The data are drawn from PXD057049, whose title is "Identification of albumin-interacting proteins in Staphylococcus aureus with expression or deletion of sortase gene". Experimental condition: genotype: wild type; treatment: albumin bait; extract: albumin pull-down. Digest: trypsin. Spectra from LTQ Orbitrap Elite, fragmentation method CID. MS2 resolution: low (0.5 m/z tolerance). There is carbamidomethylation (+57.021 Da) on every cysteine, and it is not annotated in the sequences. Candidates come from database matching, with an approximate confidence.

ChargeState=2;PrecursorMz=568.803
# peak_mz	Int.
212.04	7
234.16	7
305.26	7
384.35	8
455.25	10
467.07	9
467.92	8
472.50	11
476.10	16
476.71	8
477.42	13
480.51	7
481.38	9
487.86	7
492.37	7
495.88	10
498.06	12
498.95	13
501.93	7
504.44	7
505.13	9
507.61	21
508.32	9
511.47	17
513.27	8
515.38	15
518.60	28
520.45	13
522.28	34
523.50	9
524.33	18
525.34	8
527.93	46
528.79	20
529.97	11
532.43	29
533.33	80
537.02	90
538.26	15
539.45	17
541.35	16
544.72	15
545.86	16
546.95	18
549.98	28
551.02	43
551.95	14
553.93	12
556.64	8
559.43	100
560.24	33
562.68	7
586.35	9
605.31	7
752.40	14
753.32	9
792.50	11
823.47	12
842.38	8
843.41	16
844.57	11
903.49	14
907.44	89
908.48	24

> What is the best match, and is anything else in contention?
TKDM(ox)INIASK
Estimated confidence: 0.99
Other contenders: none

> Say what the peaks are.
y(2) +SK at 234.16 | y(3) +A at 305.26 | y(5) +NI at 532.43 | y(7) +M(ox)I at 792.50 | y(8) +D at 907.44 | b(4) at 492.37 | b(5) +I at 605.31 | b(8) +NIA at 903.49 | b(2)-H2O at 212.04 | precursor-H2O^2+ at 559.43 | y(8) isotope at 908.48

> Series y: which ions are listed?
y2, y3, y5, y7 and y8.